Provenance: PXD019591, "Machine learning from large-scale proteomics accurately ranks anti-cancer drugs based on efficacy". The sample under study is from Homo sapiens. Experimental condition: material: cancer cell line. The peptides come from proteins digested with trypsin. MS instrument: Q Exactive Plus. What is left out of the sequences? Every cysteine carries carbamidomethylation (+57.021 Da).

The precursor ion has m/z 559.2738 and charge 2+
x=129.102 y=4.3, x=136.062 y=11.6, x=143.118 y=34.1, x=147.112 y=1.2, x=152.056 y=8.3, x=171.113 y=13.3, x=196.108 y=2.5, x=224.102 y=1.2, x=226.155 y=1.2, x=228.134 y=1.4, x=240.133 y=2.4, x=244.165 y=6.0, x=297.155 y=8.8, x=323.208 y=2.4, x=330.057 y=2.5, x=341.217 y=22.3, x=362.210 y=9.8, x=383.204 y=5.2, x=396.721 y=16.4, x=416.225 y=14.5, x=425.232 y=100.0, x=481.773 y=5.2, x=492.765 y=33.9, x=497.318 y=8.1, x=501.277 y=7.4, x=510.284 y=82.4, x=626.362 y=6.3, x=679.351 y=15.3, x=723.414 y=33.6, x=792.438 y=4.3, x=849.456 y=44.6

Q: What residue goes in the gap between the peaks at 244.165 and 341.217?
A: Here the gap is 97.052, a match for proline (P) with its residue mass of 97.053.

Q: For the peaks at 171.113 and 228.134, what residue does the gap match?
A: They sit 57.021 apart, and that matches glycine (G) (residue mass 57.021).

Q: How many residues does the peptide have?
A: It contains 10 residues.

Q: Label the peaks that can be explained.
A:
425.232 → y(8)-H3PO4++
510.284 → parent-H3PO4++
849.456 → y(8)-H3PO4+
143.118 → a(2)+
723.414 → y(6)+
341.217 → y(3)+
396.721 → y(7)-H3PO4++
679.351 → b(7)-H3PO4+
171.113 → b(2)+
362.210 → y(6)++
297.155 → b(4)-H3PO4+
497.318 → y(4)+
626.362 → y(5)+
244.165 → y(2)+
383.204 → int. PER
481.773 → y(9)-H3PO4++
792.438 → y(7)-H3PO4+
129.102 → y(1)-H2O+
323.208 → y(3)-H2O+
228.134 → b(3)+
226.155 → y(2)-H2O+
147.112 → y(1)+

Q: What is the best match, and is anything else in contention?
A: GLGS(ph)PERPPK
Confidence: firm, 99%

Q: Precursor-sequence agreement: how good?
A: Theoretical m/z = 559.2737, thus error = +0.2 ppm.